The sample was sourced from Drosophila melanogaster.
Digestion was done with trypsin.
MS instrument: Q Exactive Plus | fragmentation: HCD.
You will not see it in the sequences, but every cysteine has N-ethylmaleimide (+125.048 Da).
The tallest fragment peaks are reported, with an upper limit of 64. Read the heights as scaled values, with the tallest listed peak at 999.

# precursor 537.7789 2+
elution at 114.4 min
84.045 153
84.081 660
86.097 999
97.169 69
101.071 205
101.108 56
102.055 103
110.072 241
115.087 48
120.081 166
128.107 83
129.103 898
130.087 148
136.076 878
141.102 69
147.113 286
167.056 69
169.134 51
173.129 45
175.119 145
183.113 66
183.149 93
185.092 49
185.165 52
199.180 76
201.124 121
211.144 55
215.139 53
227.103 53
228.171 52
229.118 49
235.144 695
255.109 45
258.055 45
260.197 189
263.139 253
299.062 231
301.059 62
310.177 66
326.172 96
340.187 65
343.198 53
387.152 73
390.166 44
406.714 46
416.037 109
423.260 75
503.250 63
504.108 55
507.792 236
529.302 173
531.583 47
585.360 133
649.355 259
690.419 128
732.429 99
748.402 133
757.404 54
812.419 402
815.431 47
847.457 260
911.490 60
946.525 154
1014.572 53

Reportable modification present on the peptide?
No, none.

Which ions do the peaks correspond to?
147.11: y1
310.18: y2
423.26: y3
649.36: y5
812.42: y6
406.71: y6++
911.49: y7
263.14: b2
129.10: y1-H2O
130.09: y1-NH3
235.14: a2
340.19: internal PEL
390.17: internal YPE
503.25: internal YPEL
84.05: imm(E-H2O)
84.08: imm(K-NH3)
86.10: imm(L/I)
101.11: imm(K)
102.06: imm(E)
136.08: imm(Y)

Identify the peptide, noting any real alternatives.
YVYPELYK
Estimated confidence: secure
Probable second peptide in the scan: KVDFPVELK [z=2] - b2 228.17, y2 260.20, b3 343.20, y5 585.36, y6 732.43, b7 815.43, y7 847.46, y8 946.53